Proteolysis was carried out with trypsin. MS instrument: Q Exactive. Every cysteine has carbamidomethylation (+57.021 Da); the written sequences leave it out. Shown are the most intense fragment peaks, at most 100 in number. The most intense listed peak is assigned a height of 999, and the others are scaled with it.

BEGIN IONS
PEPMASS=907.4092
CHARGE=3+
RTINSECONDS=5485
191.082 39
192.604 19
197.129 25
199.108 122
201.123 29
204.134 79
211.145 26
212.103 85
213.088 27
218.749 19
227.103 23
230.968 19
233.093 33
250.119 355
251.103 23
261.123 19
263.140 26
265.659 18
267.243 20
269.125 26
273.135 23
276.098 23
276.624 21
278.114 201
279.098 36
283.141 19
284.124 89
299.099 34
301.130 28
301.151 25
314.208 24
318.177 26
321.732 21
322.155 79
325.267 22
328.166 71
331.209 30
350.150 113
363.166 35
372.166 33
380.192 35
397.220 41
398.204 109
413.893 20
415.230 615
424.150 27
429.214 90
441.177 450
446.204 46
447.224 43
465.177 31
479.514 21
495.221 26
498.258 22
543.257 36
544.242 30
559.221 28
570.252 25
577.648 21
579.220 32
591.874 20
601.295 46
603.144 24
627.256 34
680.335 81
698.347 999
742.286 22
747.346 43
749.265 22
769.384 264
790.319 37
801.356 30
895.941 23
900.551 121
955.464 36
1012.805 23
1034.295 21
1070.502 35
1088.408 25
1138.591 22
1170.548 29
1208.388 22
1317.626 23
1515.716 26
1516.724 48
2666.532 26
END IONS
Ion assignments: y2 +GK 204.134, y3 +N 318.177, y4 +P 415.230, y6 +GE 601.295, y6^2+ 301.151, y7 +P 698.347, y8 +A 769.384, y9 +W 955.464, y11 +TN 1170.548, y12 +F 1317.626, y14 +PT 1515.716, b2 +NY 278.114, b3 +Y 441.177, b4 +W 627.256, b5 +Y 790.319, y4-18 397.220, y4-17 398.204, y7-18 680.335, b3-17 424.150, b8-18 1088.408, a2 250.119, internal VP 197.129, internal PT 199.108, internal PN 212.103, internal EP 227.103, internal YD-28 251.103, internal PNG 269.125, internal NW-28 273.135, internal YD 279.098, internal PGE 284.124, internal NW 301.130, internal YW-28 322.155, internal YW 350.150, internal FTN 363.166, internal NWA 372.166, internal PTFT 447.224, internal WYD 465.177, internal PGEPN 495.221, internal WYDN 579.220, internal PTFTNW 747.346, y14 isotope 1516.724
Match: NYYWYDNSVPTFTNWAPGEPNGK [confident]
Monoisotopic mass: 2719.1979 Da; Error: +2.9 ppm; Cleavages seen: 14 of 22; Precursor neutral mass: 2719.206 Da